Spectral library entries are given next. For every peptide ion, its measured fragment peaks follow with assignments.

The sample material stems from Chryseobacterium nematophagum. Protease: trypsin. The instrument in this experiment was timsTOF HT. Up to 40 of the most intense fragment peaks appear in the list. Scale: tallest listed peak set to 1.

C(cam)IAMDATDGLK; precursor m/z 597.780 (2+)
- 246.124  0.08 = a2
- 246.130  0.11
- 262.151  0.06
- 274.124  0.08 = b2
- 317.220  0.06 = y3
- 345.159  0.09 = b3
- 414.249  0.08
- 432.262  0.13
- 516.244  0.05
- 533.296  0.11 = y5
- 544.269  0.05
- 568.359  0.05
- 604.332  0.16 = y6
- 676.295  0.05
- 701.341  0.06 = y7-18
- 704.340  0.05
- 719.359  0.26 = y7
- 724.362  0.05
- 732.398  0.08
- 732.416  0.05
- 763.375  0.84
- 775.329  0.06
- 800.472  0.06
- 804.364  0.07
- 806.406  0.08
- 817.416  0.05
- 850.389  0.16
- 850.405  0.15 = y8
- 850.439  0.06
- 910.441  0.28
- 911.429  0.08
- 921.435  0.86 = y9
- 930.521  0.05
- 933.507  0.11
- 993.523  0.05
- 1034.525  0.06 = y10
- 1096.469  0.05
- 1175.668  0.07
- 1195.623  0.22
- 1195.695  1.00
How sure: secure, 99%

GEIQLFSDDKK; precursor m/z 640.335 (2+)
- 275.206  0.11 = y2
- 300.156  0.12 = b3
- 314.172  0.05
- 390.233  0.15 = y3
- 413.237  0.05
- 428.215  0.12 = b4
- 446.218  0.05
- 465.169  0.06
- 490.753  0.09 = y8(2+)
- 505.260  0.09 = y4
- 529.782  0.15
- 541.299  0.11 = b5
- 573.275  0.10
- 574.286  0.07 = y5-18
- 592.294  0.53 = y5
- 593.254  0.08
- 630.812  0.08
- 631.327  0.07 = p-18(2+)
- 688.366  0.06 = b6
- 688.413  0.05
- 706.337  0.07
- 712.433  0.06
- 721.351  0.15 = y6-18
- 739.362  0.94 = y6
- 852.446  1.00 = y7
- 855.432  0.14
- 893.545  0.05
- 945.472  0.05
- 962.473  0.34
- 962.506  0.14 = y8-18
- 963.476  0.57 = y8-17
- 980.499  0.09
- 980.505  0.57 = y8
- 981.522  0.07
- 1003.525  0.05
- 1093.587  0.09 = y9
- 1093.594  0.24
- 1164.569  0.09
- 1262.640  0.22
- 1279.661  0.92 = p
How sure: secure, 99%

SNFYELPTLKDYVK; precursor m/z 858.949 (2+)
- 304.132  0.03
- 311.141  0.03 = int. FY
- 349.155  0.15 = b3
- 409.247  0.04 = y3
- 432.193  0.03
- 467.199  0.04
- 484.218  0.03 = a4
- 512.221  0.06 = b4
- 580.284  0.03
- 624.230  0.10 = b5-17
- 641.260  0.24 = b5
- 652.368  0.08 = y5
- 669.834  0.04
- 709.324  0.05
- 718.375  0.08 = int. PTLKDY
- 736.322  0.07 = b6-18
- 752.396  0.06
- 754.336  0.05 = b6
- 754.355  0.04
- 765.460  0.03 = y6
- 815.934  0.04
- 860.960  0.12
- 866.500  0.04 = y7
- 907.450  0.05
- 963.551  0.59 = y8
- 1076.630  0.08 = y9
- 1076.642  0.10
- 1077.614  0.03
- 1187.660  0.03 = y10-18
- 1205.688  0.13 = y10
- 1337.648  0.04
- 1368.726  0.07
- 1368.749  0.07 = y11
- 1515.812  0.14 = y12
- 1570.762  0.04 = b13
- 1639.821  0.10
- 1699.852  0.14
- 1714.945  0.06
- 1715.838  0.27
- 1716.886  1.00 = p
How sure: secure, 99%